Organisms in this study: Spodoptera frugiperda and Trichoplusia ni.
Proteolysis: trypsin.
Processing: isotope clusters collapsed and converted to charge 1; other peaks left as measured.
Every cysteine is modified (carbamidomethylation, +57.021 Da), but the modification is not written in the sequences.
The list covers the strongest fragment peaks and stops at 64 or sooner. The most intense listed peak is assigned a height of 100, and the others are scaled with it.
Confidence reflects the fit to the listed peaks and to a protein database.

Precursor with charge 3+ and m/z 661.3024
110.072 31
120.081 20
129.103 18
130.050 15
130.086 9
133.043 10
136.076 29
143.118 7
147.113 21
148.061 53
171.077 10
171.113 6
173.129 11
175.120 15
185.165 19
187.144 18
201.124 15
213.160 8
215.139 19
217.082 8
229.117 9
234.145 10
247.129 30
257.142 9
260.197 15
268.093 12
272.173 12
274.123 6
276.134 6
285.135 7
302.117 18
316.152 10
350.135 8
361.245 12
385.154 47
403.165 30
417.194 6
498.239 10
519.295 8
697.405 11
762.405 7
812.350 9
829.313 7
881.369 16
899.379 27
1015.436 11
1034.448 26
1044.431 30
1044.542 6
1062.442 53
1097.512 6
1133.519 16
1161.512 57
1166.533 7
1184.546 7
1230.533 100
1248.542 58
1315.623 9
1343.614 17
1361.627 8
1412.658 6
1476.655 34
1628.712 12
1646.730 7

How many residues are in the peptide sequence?
Its length is 18 residues.

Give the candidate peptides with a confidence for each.
HRENM(+15.99)GASYVSIDTSAVE
Match confidence: very strong

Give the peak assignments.
b_11-H2O = 1230.533 | b_11 = 1248.542 | b_10 = 1161.512 | b_9 = 1062.442 | y_1 = 148.061 | b_13 = 1476.655 | imm(H) = 110.072 | y_2 = 247.129 | b_9-H2O = 1044.431 | imm(Y) = 136.076 | b_8 = 899.379 | a_9 = 1034.448 | b_12-H2O = 1343.614 | a_10 = 1133.519 | b_8-H2O = 881.369 | y_1-H2O = 130.050 | int SI = 201.124 | int SI-CO = 173.129 | int SID = 316.152 | y_2-H2O = 229.117 | b_7 = 812.350 | int DT = 217.082 | b_12 = 1361.627 | int AV-CO = 143.118 | b_15-H2O = 1646.730 | b_11-CH4SO = 1184.546 | b_10-CH4SO = 1097.512 | int AV = 171.113 | b_13-CH4SO = 1412.658

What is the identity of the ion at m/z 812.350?
Ion: b_7. m/z: 812.350. Corresponds to the first 7 residues (HRENMGA), charge 1+.

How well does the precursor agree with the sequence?
theoretical_mz=661.3022; error=+0.3 ppm.

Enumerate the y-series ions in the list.
y1 and y2.